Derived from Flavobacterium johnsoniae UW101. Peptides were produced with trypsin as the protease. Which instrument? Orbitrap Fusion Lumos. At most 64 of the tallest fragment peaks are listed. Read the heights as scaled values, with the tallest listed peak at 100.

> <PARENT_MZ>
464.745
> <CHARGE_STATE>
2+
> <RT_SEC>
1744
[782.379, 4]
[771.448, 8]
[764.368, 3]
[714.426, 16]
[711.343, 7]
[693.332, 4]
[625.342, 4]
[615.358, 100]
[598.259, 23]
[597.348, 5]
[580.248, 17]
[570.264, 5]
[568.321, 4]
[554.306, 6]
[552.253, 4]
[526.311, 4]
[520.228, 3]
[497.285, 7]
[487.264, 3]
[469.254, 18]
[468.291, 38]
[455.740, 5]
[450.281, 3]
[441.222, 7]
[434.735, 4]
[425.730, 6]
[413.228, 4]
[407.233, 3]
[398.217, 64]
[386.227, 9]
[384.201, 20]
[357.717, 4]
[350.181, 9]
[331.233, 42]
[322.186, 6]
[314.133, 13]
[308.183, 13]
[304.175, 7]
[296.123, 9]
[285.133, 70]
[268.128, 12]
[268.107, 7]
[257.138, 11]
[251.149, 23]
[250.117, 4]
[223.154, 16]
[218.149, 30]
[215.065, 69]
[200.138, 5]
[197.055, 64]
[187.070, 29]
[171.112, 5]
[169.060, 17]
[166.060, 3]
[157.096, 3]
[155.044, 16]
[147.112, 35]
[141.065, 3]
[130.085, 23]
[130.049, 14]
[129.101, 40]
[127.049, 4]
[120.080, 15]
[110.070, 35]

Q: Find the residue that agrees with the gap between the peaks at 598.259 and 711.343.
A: The gap is 113.084, which matches leucine or isoleucine (L/I), residue mass 113.084.

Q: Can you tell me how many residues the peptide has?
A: It has 8 residues.

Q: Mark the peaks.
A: 110.070 [immonium H], 120.080 [immonium F], 129.101 [y1-H2O], 130.049 [a1], 130.085 [y1-NH3], 147.112 [y1], 157.096 [int(GV)], 187.070 [a2], 197.055 [b2-H2O], 200.138 [y2-H2O], 215.065 [b2], 218.149 [y2], 223.154 [int(HI-CO)], 251.149 [int(HI)], 257.138 [int(FH-CO)], 285.133 [int(FH)], 296.123 [b3-H2O], 308.183 [y5 2+], 314.133 [b3], 322.186 [int(HIA)], 331.233 [y3], 357.717 [y6 2+], 384.201 [int(VFH)], 386.227 [y7 2+], 398.217 [int(FHI)], 441.222 [int(GVFH)], 450.281 [y4-H2O], 455.740 [prec-H2O 2+], 468.291 [y4], 469.254 [int(FHIA)], 497.285 [int(VFHI)], 570.264 [a5], 580.248 [b5-H2O], 598.259 [b5], 615.358 [y5], 693.332 [b6-H2O], 711.343 [b6], 714.426 [y6], 764.368 [b7-H2O], 771.448 [y7], 782.379 [b7]

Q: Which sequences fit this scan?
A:
1. (ac)-DGVFHIAK [85%]

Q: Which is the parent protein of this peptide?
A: Triosephosphate isomerase (tpiA, A5FE44), residues 149 to 156.

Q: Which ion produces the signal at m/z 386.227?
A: At m/z 386.227: y7 2+, corresponding to the last 7 residues (GVFHIAK), charge 2+.

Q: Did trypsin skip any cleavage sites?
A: There are none.